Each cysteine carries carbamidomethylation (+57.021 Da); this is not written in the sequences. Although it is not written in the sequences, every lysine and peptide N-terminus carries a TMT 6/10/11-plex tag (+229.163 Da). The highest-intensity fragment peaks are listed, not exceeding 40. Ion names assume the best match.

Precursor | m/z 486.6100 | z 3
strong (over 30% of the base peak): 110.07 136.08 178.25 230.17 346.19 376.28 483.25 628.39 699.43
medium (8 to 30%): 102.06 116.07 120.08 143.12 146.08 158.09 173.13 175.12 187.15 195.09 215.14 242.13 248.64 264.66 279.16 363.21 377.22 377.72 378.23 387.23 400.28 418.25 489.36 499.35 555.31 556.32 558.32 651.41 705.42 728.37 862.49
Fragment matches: 175.12 is y1, 346.19 is y4, 483.25 is y5, 242.13 is y5(2+), 400.28 is b2, 499.35 is b3, 628.39 is b4, 699.43 is b5, 862.49 is b6, 158.09 is y1-NH3, 195.09 is HG internal, 102.06 is immonium E, 110.07 is immonium H, 136.08 is immonium Y, 230.17 is whole tag
Putative peptide: GIVEAYIHGGGR
Probability: 99%
Modifications: only the fixed ones; Precursor error: +6.3 ppm; Share of listed intensity explained: 54%; Protein: Elongation factor Ts (tsf, B8FRG4); Location: 60-71; Neutral mass: 1456.808 Da

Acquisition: organism=Desulfitobacterium hafniense DCB-2. The peptides come from proteins digested with trypsin. These are HCD spectra acquired on Orbitrap Fusion Lumos.